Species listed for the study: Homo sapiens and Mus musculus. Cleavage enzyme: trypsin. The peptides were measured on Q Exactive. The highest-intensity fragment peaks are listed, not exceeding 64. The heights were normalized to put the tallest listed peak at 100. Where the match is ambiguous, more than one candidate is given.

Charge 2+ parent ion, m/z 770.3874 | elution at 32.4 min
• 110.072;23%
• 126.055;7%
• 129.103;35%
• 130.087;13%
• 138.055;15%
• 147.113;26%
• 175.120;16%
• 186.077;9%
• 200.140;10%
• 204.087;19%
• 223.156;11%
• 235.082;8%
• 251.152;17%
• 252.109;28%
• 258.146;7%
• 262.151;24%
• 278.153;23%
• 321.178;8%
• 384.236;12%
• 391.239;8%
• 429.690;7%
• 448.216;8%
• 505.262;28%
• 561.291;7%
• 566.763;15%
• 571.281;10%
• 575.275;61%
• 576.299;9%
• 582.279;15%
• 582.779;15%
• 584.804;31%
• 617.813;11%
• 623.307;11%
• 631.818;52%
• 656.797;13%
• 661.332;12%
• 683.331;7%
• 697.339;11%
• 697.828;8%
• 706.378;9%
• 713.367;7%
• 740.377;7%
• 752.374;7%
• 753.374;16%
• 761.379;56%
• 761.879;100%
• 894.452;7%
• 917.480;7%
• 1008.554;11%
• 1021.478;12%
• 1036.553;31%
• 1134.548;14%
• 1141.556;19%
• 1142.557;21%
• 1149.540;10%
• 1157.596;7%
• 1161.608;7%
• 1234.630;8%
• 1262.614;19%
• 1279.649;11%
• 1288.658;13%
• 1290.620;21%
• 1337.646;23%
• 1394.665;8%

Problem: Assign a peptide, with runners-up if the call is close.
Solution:
1. NHSQRPATEQLMK - 0.99

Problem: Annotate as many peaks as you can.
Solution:
Imm-H 110.072
y1-H2O 129.103
y1-NH3 130.087
y1 147.113
b2-NH3 235.082
b2 252.109
y2 278.153
y3 391.239
b10-NH3++ 566.763
b10++ 575.275
b5 623.307
b11++ 631.818
b12++ 697.339
y12++ 713.367
precursor-H2O++ 761.379
precursor-NH3++ 761.879
y8 917.480
b9 1021.478
b10 1149.540
a11 1234.630
b11 1262.614
y11 1288.658
Probable second peptide in the scan: VQRPPSAASAAPSSSK (2+, m/z 770.91): y3 321.178, b3 384.236, y5 505.262, y6 576.299, b11 1036.553